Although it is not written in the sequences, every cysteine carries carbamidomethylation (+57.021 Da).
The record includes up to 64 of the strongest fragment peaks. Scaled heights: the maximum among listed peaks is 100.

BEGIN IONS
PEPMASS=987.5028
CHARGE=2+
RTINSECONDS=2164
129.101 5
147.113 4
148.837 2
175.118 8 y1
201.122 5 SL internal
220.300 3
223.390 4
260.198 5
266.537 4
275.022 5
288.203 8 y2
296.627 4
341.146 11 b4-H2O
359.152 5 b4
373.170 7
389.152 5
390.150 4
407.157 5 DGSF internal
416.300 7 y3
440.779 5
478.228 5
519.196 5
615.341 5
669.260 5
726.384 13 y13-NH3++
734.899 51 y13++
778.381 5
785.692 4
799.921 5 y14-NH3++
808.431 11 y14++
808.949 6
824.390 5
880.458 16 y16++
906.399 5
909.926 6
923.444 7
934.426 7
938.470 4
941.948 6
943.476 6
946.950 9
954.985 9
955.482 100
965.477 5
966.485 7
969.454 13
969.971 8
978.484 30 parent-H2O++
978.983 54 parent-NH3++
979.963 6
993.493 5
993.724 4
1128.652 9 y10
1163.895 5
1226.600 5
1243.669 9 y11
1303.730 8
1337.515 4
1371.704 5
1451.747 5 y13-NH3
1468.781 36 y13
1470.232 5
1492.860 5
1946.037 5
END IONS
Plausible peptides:
- VDGSFPQDNNGSLNIKIR	90%
Mass error: -2.8 ppm
Backbone bonds with an ion: 8 of 17
Neutral mass: 1972.991 Da
Order taken from the database: V1-D2, G3-S4, P6-Q7, N9-I15

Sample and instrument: Sample conditions: run type: standard. The fragments were produced by HCD. Origin: chemical peptide synthesis.